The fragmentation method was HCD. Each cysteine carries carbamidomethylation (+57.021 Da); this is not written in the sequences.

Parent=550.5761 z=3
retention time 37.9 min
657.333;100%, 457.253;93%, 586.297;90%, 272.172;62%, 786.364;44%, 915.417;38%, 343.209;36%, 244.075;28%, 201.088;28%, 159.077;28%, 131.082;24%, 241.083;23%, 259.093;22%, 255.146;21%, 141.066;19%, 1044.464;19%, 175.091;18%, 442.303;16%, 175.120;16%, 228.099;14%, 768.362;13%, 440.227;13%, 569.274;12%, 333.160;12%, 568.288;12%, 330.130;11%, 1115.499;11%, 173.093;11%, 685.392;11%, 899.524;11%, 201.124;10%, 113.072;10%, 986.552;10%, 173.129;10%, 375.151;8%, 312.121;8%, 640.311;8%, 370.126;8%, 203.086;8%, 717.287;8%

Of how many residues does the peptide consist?
Number of residues: 15.

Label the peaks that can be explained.
ion	m/z
y1 +R	175.120
y2 +P	272.172
y3 +A	343.209
y4 +N	457.253
y5 +E	586.297
y6 +A	657.333
y8 +EE	915.417
y9 +E	1044.464
y10 +A	1115.499
y2-17	255.146
y4-17	440.227
y5-18	568.288
y5-17	569.274
y6-17	640.311
y7-18	768.362
b2-18	244.075
b7-18	717.287
a3	333.160
int SA-28	131.082
int SA-18	141.066
int SA	159.077
int AE-28	173.093
int AE	201.088
int EE-18	241.083
int EE	259.093
int AEE-18	312.121
int AEE	330.130
int SSAE	375.151

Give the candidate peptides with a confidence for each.
TCVSSAEEEAENAPR
How sure: 0.99

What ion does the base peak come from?
m/z 657.333 corresponds to y6, i.e. the last 6 residues (AENAPR), charge 1+.

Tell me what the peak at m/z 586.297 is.
mz=586.297; ion=y5; description=the last 5 residues (ENAPR), charge 1+